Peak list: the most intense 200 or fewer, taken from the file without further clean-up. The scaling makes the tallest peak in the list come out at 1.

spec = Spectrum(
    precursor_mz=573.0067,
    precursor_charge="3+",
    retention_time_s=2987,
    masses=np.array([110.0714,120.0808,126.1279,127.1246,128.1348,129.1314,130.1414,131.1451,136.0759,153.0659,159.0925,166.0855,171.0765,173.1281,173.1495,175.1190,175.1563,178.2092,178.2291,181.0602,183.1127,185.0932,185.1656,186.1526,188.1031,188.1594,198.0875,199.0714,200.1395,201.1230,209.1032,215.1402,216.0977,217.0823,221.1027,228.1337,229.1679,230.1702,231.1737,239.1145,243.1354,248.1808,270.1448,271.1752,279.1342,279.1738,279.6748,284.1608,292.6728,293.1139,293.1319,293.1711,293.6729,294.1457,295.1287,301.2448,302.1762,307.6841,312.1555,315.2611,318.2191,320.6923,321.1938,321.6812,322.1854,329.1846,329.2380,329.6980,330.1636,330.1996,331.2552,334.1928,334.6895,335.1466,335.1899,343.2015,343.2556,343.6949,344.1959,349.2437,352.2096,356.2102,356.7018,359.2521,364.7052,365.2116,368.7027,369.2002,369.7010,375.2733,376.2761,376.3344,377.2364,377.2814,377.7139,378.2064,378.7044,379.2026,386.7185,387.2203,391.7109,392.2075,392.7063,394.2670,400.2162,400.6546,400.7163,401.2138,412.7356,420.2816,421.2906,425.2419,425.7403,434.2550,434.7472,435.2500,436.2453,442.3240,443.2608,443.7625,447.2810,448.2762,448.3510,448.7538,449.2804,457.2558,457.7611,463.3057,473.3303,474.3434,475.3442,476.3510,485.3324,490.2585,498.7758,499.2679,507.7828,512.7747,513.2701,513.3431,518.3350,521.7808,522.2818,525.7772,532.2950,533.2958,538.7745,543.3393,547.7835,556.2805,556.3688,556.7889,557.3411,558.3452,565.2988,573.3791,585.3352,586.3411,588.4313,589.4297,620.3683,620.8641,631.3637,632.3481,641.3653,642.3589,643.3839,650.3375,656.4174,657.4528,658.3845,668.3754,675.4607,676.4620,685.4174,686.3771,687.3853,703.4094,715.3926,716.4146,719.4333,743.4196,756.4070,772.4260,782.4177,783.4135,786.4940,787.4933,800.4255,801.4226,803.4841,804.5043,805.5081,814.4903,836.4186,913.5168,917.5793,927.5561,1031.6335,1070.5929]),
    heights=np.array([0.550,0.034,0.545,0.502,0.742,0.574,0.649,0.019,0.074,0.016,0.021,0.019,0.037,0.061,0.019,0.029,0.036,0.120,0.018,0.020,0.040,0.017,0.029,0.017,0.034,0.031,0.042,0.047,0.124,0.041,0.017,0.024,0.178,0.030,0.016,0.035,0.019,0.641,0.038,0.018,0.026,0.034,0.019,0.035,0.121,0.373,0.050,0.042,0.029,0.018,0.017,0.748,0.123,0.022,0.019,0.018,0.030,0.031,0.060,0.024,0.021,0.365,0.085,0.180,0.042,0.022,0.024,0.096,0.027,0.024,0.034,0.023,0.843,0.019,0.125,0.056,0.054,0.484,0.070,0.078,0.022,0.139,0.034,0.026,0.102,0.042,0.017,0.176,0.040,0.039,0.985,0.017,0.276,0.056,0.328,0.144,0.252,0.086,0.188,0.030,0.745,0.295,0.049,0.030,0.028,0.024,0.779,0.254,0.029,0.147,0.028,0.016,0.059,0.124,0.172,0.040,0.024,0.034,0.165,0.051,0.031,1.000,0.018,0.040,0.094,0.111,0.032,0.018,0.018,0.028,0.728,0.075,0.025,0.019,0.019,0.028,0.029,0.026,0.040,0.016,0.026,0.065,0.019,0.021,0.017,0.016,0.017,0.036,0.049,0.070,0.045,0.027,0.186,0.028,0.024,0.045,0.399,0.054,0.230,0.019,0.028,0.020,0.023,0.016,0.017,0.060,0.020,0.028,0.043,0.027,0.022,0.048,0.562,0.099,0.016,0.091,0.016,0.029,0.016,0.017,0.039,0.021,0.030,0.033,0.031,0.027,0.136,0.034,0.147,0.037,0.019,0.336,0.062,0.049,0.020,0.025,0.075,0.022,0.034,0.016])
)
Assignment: (tmt)-FAHTNIESLVK(tmt) 99%
Cleavages seen: 10 of 10
Protein match: Protein disulfide-isomerase A3 (Pdia3, P27773)
Position in protein: 184-194
Ion assignments: 110.0714 [imm. H], 120.0808 [imm. F], 126.1279 [tag reporter], 127.1246 [tag reporter], 128.1348 [tag reporter], 129.1314 [tag reporter], 130.1414 [tag reporter], 131.1451 [tag reporter], 173.1281 [int. SL-CO], 183.1127 [int. SL-H2O], 188.1031 [int. TN-CO], 198.0875 [int. TN-H2O], 199.0714 [int. ES-H2O], 200.1395 [int. NI-CO], 201.1230 [int. SL], 209.1032 [int. AH], 215.1402 [int. IE-CO], 216.0977 [int. TN], 217.0823 [int. ES], 221.1027 [int. HT-H2O], 228.1337 [int. NI], 230.1702 [cleaved tag], 231.1737 [cleaved tag isotope], 239.1145 [int. HT], 243.1354 [int. IE], 293.1711 [b3++], 293.6729 [b3++ isotope], 312.1555 [int. IES-H2O], 329.1846 [int. TNI], 330.1636 [int. IES], 334.6895 [b4-H2O++], 335.1899 [b4-H2O++ isotope], 343.6949 [b4++], 344.1959 [b4++ isotope], 349.2437 [a1], 359.2521 [y1-NH3], 376.2761 [y1], 377.2364 [b1], 377.2814 [y1 isotope], 391.7109 [b5-H2O++], 392.2075 [b5-NH3++], 392.7063 [b5-NH3++ isotope], 400.7163 [b5++], 420.2816 [a2], 448.2762 [b2], 449.2804 [b2 isotope], 457.2558 [b6++], 457.7611 [b6++ isotope], 475.3442 [y2], 476.3510 [y2 isotope], 512.7747 [b7-H2O++], 513.2701 [b7-NH3++], 521.7808 [b7++], 522.2818 [b7++ isotope], 557.3411 [a3], 558.3452 [a3 isotope], 565.2988 [b8++], 585.3352 [b3], 586.3411 [b3 isotope], 588.4313 [y3], 589.4297 [y3 isotope], 657.4528 [y4-H2O], 658.3845 [a4], 668.3754 [b4-H2O], 675.4607 [y4], 676.4620 [y4 isotope], 686.3771 [b4], 687.3853 [b4 isotope], 772.4260 [a5], 782.4177 [b5-H2O], 786.4940 [y5-H2O], 787.4933 [y5-H2O isotope], 800.4255 [b5], 801.4226 [b5 isotope], 804.5043 [y5], 805.5081 [y5 isotope], 913.5168 [b6], 917.5793 [y6], 1031.6335 [y7]

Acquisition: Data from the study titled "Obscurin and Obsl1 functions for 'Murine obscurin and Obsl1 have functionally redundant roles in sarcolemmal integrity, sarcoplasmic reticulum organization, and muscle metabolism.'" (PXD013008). In terms of species, the sample is from Mus musculus. The sample: run type: fraction series; material: soleus muscle. Peptides were generated by digestion with trypsin. The instrument was LTQ Orbitrap Elite, and the fragmentation method was HCD.